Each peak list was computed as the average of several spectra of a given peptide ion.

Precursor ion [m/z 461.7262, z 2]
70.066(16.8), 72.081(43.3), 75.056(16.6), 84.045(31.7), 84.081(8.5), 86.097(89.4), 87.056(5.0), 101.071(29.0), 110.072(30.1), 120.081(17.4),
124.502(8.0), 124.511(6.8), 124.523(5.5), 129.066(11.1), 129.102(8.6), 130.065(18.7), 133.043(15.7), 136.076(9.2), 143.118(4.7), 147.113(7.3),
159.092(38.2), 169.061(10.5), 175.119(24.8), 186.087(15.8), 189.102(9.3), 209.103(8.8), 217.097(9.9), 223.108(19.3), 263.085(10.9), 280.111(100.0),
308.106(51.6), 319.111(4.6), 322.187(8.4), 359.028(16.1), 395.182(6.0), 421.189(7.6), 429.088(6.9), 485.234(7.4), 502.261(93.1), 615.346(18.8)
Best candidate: C[+57.0215]FIPTER
Assignment confidence: very high
PTMs: carbamidomethylation on C1; Molecular formula: C40H63N11O12S; Monoisotopic mass: 921.4378 Da; Matched intensity: 56%; Cleavages seen: 3 of 6; Taxon: Escherichia coli; Order not shown by the fragments: C1-F2, P4-E6
Fragment annotation:
70.066(16.8) <immonium P>, 72.081(43.3) <?>, 75.056(16.6) <?>, 84.045(31.7) <immonium E-H2O>, 84.081(8.5) <?>, 86.097(89.4) <immonium L/I>, 87.056(5.0) <?>, 101.071(29.0) <?>, 110.072(30.1) <?>, 120.081(17.4) <immonium F>,
124.502(8.0) <?>, 124.511(6.8) <?>, 124.523(5.5) <?>, 129.066(11.1) <?>, 129.102(8.6) <?>, 130.065(18.7) <?>, 133.043(15.7) <a1+>, 136.076(9.2) <?>, 143.118(4.7) <?>, 147.113(7.3) <?>,
159.092(38.2) <?>, 169.061(10.5) <?>, 175.119(24.8) <y1+>, 186.087(15.8) <?>, 189.102(9.3) <?>, 209.103(8.8) <?>, 217.097(9.9) <?>, 223.108(19.3) <?>, 263.085(10.9) <?>, 280.111(100.0) <a2+>,
308.106(51.6) <b2+>, 319.111(4.6) <?>, 322.187(8.4) <?>, 359.028(16.1) <?>, 395.182(6.0) <?>, 421.189(7.6) <b3+>, 429.088(6.9) <?>, 485.234(7.4) <y4-NH3+>, 502.261(93.1) <y4+>, 615.346(18.8) <y5+>

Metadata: The sample analysed here came from Escherichia coli. The method of fragmentation was HCD.